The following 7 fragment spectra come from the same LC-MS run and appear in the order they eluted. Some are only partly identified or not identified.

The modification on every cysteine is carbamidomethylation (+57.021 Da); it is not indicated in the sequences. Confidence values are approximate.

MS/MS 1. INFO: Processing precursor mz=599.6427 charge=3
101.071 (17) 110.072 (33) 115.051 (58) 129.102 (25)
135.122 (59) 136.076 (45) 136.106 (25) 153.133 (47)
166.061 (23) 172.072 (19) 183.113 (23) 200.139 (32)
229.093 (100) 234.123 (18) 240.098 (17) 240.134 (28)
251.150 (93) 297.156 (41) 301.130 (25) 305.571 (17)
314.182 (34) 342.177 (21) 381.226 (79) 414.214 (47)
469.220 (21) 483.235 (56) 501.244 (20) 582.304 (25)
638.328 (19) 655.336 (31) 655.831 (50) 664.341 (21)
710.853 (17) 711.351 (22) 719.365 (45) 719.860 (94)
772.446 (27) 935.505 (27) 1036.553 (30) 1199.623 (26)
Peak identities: y1 = 153.133 | y3 = 381.226 | y5 = 638.328 | y6 = 772.446 | y7 = 935.505 | y8 = 1036.553 | y9 = 1199.623 | y10^2 = 664.341 | b2 = 115.051 | b3 = 229.093 | b4 = 342.177 | y1-H2O = 135.122 | y1-NH3 = 136.106 | y10-H2O^2 = 655.336 | y10-NH3^2 = 655.831 | y11-H2O^2 = 719.365 | y11-NH3^2 = 719.860 | a4 = 314.182 | int(GN) = 172.072 | immonium Q = 101.071 | immonium Y = 136.076
Likeliest peptide: GGNIQQYTYK[+6.0201]QEPMK[+6.0201] (strong, 90%)
Calculated monoisotopic mass: 1795.8966 Da; Observed mass: 1795.906 Da; Order not fixed by the main ion series: Q11-E12, P13-M14

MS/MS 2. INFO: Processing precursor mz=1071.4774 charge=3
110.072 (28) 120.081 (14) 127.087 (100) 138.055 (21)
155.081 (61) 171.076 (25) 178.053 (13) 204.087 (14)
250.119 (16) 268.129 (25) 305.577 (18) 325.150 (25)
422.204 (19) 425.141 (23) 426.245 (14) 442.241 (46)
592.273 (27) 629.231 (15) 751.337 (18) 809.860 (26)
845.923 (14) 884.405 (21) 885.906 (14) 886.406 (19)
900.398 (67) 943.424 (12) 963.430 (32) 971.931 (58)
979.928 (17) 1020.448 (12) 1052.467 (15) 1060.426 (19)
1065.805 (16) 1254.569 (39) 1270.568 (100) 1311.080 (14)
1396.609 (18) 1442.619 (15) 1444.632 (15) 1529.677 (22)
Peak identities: y4 = 442.241 | y8 = 900.398 | y9 = 1060.426 | y11 = 1270.568 | y13 = 1442.619 | y25^2 = 1311.080 | y28^2 = 1444.632 | y30^2 = 1529.677 | y31^3 = 1052.467 | b2 = 155.081 | b3 = 268.129 | b4 = 325.150 | b5 = 422.204 | b7 = 592.273 | b19^2 = 885.906 | b21^2 = 971.931 | b3-H2O = 250.119 | a2 = 127.087 | parent-NH3^3 = 1065.805 | int(P[+15.9949]G) = 171.076 | int(HDGD) = 425.141 | immonium H = 110.072 | immonium F = 120.081 | b19^2 13C = 886.406
Likeliest peptide: GPP[+15.9949]GPP[+15.9949]GPPGP[+15.9949]SGTIGFHDGDPLCPNSCP[+15.9949]PGR (very weak, 20%); else GP[+15.9949]PGPP[+15.9949]GPP[+15.9949]GPSGTIGFHDGDPLCPNSCP[+15.9949]PGR (very weak, 10%); else GP[+15.9949]PGPP[+15.9949]GPPGP[+15.9949]SGTIGFHDGDPLCPNSCPP[+15.9949]GR (very weak, 10%)
Too few site-determining ions to place the modification firmly.
Observed mass: 3211.410 Da

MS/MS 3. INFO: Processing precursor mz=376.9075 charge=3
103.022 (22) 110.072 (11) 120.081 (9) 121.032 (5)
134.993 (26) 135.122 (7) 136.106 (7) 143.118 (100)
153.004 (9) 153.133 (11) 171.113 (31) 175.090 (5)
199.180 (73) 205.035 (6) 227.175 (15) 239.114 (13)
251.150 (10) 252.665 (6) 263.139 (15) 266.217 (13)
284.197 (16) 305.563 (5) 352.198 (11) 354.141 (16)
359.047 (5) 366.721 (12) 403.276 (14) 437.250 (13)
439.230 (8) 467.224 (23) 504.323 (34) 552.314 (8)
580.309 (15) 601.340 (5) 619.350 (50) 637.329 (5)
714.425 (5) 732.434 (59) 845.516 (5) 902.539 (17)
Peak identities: y1 = 153.133 | y2 = 266.217 | y3 = 403.276 | y4 = 504.323 | y4^2 = 252.665 | y5 = 619.350 | y6 = 732.434 | y6^2 = 366.721 | y7 = 845.516 | y8 = 902.539 | b2 = 227.175 | b3 = 284.197 | y1-H2O = 135.122 | y1-NH3 = 136.106 | y5-H2O = 601.340 | y6-H2O = 714.425 | a2 = 199.180 | int(LG-CO) = 143.118 | int(LG) = 171.113 | int(TH) = 239.114 | int(HL) = 251.150 | int(THL) = 352.198 | int(DTH) = 354.141 | int(LDTH) = 467.224 | immonium H = 110.072
Likeliest peptide: ILGLLDTHLK[+6.0201] (very strong, 99%)
Calculated monoisotopic mass: 1127.7010 Da; Observed mass: 1127.701 Da; Order not fixed by the main ion series: none

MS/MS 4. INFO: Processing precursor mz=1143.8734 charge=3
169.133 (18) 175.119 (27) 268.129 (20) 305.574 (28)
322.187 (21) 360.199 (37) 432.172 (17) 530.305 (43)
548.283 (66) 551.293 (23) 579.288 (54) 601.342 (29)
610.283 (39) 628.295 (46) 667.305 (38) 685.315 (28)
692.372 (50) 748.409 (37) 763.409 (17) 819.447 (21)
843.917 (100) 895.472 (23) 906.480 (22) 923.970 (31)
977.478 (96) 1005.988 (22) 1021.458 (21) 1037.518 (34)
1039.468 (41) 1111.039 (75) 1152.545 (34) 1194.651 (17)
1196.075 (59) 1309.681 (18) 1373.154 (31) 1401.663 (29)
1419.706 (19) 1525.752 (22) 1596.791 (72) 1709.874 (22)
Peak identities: y1 = 175.119 | y3 = 360.199 | y5 = 530.305 | y6 = 601.342 | y7 = 748.409 | y8 = 819.447 | y9 = 906.480 | y10 = 1037.518 | y14 = 1419.706 | y17^2 = 843.917 | y20^2 = 977.478 | y21^2 = 1005.988 | y23^2 = 1111.039 | y25^2 = 1196.075 | y29^2 = 1373.154 | y30^2 = 1401.663 | b5 = 432.172 | b7 = 628.295 | b8 = 685.315 | b12 = 1039.468 | b7-H2O = 610.283 | b8-H2O = 667.305 | b12-H2O = 1021.458 | int(GPP[+15.9949]) = 268.129
Likeliest peptide: SGETGPVGPP[+15.9949]GSP[+15.9949]GPP[+15.9949]GPP[+15.9949]GPP[+15.9949]GPGIDMSAFAGLGQR (moderate, 65%)
Observed mass: 3428.598 Da

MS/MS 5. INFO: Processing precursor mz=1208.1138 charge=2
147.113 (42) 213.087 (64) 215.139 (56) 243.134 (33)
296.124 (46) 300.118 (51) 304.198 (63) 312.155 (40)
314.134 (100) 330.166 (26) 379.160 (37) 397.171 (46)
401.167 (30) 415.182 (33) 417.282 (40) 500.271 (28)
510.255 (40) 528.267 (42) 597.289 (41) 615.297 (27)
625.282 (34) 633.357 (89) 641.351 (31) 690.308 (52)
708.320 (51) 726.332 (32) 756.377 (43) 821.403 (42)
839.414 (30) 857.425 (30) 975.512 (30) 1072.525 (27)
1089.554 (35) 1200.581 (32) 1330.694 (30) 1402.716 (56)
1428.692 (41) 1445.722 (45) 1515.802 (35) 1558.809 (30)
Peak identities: y1 = 147.113 | y2 = 304.198 | y3 = 417.282 | y5 = 633.357 | y8 = 975.512 | y9 = 1089.554 | y11 = 1330.694 | y12 = 1445.722 | y13 = 1558.809 | b2 = 243.134 | b3 = 330.166 | b8 = 857.425 | y9-NH3 = 1072.525 | y10-NH3 = 1200.581 | y12-NH3 = 1428.692 | b3-H2O = 312.155 | b6-H2O = 625.282 | b7-H2O = 726.332 | b8-H2O = 839.414 | a2 = 215.139 | int(PD) = 213.087 | int(PDT-H2O) = 296.124 | int(SPD) = 300.118 | int(PDT) = 314.134 | int(SPDT) = 401.167 | int(PDTT) = 415.182 | int(PDTTL) = 528.267 | int(PDTTLL) = 641.351
Likeliest peptide: EISPDTTLLDLQNNDISELR[+0.9840]K (strong, 90%)
Calculated monoisotopic mass: 2414.2177 Da; Observed mass: 2414.213 Da; Order not fixed by the main ion series: E1-I2, P4-L8, L11-Q12, N14-I16, S17-E18

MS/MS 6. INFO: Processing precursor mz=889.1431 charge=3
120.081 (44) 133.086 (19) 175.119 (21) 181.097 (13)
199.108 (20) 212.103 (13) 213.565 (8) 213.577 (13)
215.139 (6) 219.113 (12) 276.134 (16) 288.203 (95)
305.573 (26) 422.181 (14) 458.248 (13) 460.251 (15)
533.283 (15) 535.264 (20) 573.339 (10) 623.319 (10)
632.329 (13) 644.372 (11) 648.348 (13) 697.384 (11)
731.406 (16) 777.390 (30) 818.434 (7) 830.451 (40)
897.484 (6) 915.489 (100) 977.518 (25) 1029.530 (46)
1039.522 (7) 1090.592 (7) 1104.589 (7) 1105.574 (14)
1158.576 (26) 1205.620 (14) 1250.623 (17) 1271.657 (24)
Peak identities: y1 = 175.119 | y2 = 288.203 | y4 = 460.251 | y5 = 573.339 | y6 = 644.372 | y7 = 731.406 | y8 = 818.434 | y9 = 915.489 | y9^2 = 458.248 | y10 = 1029.530 | y11 = 1158.576 | y12 = 1271.657 | b6 = 648.348 | b12^2 = 697.384 | y9-H2O = 897.484 | b5-H2O = 533.283 | b8-H2O = 830.451 | b9-H2O = 977.518 | b11-NH3^2 = 632.329 | a2 = 199.108 | int(NP) = 212.103 | immonium F = 120.081
Likeliest peptide: EPPARPSLFQ[+0.9840]RLLENPSSALGDIR via the M+1 peak (strong, 85%)
Calculated monoisotopic mass: 2663.4031 Da; Observed mass: 2664.407 Da (M+1 peak); Order not fixed by the main ion series: E1-P6, S7-L12, G21-D22

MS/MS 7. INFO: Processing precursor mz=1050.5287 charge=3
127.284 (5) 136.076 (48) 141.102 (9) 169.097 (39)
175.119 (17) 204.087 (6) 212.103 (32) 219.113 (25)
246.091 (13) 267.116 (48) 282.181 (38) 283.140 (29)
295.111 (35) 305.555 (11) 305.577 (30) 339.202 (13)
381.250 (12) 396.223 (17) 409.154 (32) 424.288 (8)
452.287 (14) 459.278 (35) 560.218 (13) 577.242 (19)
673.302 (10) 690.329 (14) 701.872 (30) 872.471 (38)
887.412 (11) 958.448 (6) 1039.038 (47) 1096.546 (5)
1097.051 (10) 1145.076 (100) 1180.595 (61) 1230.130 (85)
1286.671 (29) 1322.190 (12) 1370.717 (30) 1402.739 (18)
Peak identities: y1 = 175.119 | y3 = 459.278 | y13 = 1402.739 | y13^2 = 701.872 | y16^2 = 872.471 | y19^2 = 1039.038 | y20^2 = 1096.546 | y21^2 = 1145.076 | y22^2 = 1180.595 | y23^2 = 1230.130 | y24^2 = 1286.671 | y25^2 = 1322.190 | y26^2 = 1370.717 | b2 = 295.111 | b3 = 409.154 | b5 = 577.242 | b6 = 690.329 | b5-NH3 = 560.218 | b6-NH3 = 673.302 | a2 = 267.116 | int(PA-CO) = 141.102 | int(PA) = 169.097 | int(NP) = 212.103 | int(AF) = 219.113 | int(MN) = 246.091 | int(PAI) = 282.181 | int(NPA) = 283.140 | int(PAIV) = 381.250 | int(NPAI) = 396.223 | int(PAIVA) = 452.287 | immonium Y = 136.076 | y20^2 13C = 1097.051
Likeliest peptide: YMNPAIVAPDAFDIIDLSAGGQLTTDQRR via the M+1 peak (strong, 90%)
Calculated monoisotopic mass: 3147.5659 Da; Observed mass: 3148.564 Da (M+1 peak); Order not fixed by the main ion series: Y1-M2, A11-D13, I14-D16, L17-D26, Q27-R28

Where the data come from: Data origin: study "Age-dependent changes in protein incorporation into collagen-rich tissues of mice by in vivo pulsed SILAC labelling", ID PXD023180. The sample was obtained from Mus musculus. Male mice were fed a heavy-lysine SILAC diet for 3-week pulses at different ages (weaning to 7 weeks, with or without a 3-week light chase; 12–15 weeks; 42–45 weeks). The study measured new protein incorporation into cartilage, bone, skin and plasma to follow proteome turnover during skeletal growth and ageing. Sample details: treatment: pulsed SILAC heavy lysine diet. Proteins were cut into peptides with trypsin. The method of fragmentation was HCD.